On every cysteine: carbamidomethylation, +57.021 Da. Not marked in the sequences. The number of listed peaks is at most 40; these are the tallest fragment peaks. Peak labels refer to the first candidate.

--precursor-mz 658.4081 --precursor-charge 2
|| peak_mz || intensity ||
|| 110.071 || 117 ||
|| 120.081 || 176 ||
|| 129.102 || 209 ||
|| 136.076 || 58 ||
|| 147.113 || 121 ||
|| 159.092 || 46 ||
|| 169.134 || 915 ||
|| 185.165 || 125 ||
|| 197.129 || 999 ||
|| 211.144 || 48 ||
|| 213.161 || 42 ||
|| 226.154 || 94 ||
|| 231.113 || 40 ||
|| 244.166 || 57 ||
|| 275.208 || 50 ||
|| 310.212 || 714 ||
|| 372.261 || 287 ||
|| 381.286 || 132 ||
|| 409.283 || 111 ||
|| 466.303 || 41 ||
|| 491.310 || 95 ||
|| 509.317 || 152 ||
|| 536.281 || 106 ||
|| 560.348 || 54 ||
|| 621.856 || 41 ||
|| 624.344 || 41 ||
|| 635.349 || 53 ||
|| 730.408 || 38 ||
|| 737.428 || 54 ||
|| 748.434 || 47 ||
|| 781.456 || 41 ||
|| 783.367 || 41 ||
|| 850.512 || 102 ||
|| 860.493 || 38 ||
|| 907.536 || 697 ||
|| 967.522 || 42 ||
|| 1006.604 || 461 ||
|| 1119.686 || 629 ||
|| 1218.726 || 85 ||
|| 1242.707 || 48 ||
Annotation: y_1 +K (147.113) | y_2 +K (275.208) | y_3 +P (372.261) | y_4 +H (509.317) | y_5 +D (624.344) | y_6 +L (737.428) | y_7 +L (850.512) | y_8 +G (907.536) | y_9 +V (1006.604) | y_10 +L (1119.686) | y_10 2+ (560.348) | b_2 +PV (197.129) | b_3 +L (310.212) | b_4 +V (409.283) | b_5 +G (466.303) | y_1-H2O (129.102) | y_4-H2O (491.310) | a_2 (169.134) | a_4 (381.286) | internal-VL-CO (185.165) | internal-VL (213.161) | internal-PK (226.154) | immonium H (110.071)
Putative peptide: PVLVGLLDHPKK
ID confidence: almost certain, 99%
Other possibilities: none
Modified residues: none | Chemical formula: C62H106N16O15 | Mass error: -0.5 ppm | Cleavages seen: 10 of 11 | Source protein: Catenin delta-1 (CTNND1, O60716) | Species: Homo sapiens | Order taken from the database: P1-V2

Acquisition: The biological source of the sample is Homo sapiens. The sample: run type: fraction series; strain: MHCC97H; material: cells; health: hepatocellular carcinoma; method: Q Exactive, data-dependent LC-MS/MS; fraction: fraction 20. Fragmentation = HCD.